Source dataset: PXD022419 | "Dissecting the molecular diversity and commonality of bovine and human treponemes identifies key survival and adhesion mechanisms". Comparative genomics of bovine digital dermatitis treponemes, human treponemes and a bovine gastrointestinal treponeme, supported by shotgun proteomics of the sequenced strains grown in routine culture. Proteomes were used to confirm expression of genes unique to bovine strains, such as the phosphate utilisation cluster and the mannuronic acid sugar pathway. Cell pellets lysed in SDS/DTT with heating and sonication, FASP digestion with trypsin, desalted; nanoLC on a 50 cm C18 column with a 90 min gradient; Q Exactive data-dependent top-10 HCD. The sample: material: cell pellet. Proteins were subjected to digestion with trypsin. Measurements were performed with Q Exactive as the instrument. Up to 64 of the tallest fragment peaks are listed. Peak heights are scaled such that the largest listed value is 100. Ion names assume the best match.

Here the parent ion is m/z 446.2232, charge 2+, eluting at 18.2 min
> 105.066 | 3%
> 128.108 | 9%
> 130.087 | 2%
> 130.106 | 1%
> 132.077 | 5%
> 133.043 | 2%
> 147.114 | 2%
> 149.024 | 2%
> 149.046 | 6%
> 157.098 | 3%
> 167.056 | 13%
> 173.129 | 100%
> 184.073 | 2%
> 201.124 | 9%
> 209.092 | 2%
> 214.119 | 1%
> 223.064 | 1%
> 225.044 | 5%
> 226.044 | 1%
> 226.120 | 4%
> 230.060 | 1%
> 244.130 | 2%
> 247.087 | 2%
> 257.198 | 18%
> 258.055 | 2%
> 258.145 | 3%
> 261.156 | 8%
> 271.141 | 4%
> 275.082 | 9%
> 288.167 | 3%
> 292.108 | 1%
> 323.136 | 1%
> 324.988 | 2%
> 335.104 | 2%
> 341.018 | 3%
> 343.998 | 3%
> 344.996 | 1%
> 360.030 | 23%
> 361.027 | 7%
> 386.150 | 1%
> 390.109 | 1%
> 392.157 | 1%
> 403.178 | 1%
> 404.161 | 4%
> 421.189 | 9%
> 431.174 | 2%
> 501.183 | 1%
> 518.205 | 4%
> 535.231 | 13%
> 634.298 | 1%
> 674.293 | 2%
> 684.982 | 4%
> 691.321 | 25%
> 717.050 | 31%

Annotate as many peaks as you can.
147.114 y1 | 261.156 y2 | 421.189 y3 | 535.231 y4 | 634.298 y5 | 691.321 y6 | 201.124 b2 | 258.145 b3 | 130.087 y1-NH3 | 244.130 y2-NH3 | 403.178 y3-H2O | 404.161 y3-NH3 | 518.205 y4-NH3 | 674.293 y6-NH3 | 173.129 a2 | 157.098 GV internal | 214.119 VN internal | 247.087 NC[+57.0215]-CO internal | 271.141 GVN internal | 275.082 NC[+57.0215] internal | 431.174 GVNC[+57.0215] internal | 133.043 C(cam) immonium

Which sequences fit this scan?
SIGVNC[+57.0215]NK (near certain)

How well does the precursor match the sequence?
theoretical_mz=446.2213; error=+4.3 ppm.

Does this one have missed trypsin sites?
It has none.

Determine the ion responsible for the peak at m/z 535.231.
m/z 535.231 is assigned as y4, that is, the last 4 residues (NCNK), charge 1+.

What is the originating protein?
Methyl-accepting chemotaxis protein (HMPREF9195_00557, A0AA87TFQ9, Treponema medium), residues 365 to 372.